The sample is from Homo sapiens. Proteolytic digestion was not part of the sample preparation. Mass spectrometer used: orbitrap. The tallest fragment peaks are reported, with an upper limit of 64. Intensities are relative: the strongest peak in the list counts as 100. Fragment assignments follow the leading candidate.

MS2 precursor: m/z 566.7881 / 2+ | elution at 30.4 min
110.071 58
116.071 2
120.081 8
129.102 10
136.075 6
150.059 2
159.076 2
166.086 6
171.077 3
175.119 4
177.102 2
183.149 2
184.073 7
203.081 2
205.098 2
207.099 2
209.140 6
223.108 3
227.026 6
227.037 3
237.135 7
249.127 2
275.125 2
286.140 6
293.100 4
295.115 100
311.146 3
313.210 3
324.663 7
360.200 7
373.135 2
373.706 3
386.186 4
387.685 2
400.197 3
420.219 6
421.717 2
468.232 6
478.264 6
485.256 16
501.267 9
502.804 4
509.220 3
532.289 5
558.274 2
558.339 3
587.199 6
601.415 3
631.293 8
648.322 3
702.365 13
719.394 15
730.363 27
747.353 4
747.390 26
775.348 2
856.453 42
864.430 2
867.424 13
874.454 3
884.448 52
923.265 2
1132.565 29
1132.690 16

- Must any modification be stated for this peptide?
  No, none.

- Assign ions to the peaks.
  150.059 y1 +M, 249.127 y2 +V, 386.186 y3 +H, 313.210 b2 +RR, 485.256 b4 +GD, 648.322 b5 +Y, 324.663 b5²⁺, 747.390 b6 +V, 884.448 b7 +H, 468.232 b4-NH3, 631.293 b5-NH3, 730.363 b6-NH3, 867.424 b7-NH3, 719.394 a6, 856.453 a7, 558.274 parent-NH3²⁺, 1132.565 parent, 400.197 internal-YVH, 110.071 immonium H, 136.075 immonium Y

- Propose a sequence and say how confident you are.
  {"RRGDYVHVM": 0.99}

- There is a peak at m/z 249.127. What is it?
  The signal at m/z 249.127 is annotated y2: the last 2 residues (VM), charge 1+.

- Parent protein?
  Galactoside alpha-(1,2)-fucosyltransferase 2 (FUT2, Q10981), residues 201 to 209.

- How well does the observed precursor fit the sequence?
  Theoretical m/z = 566.7876, thus error = +0.8 ppm.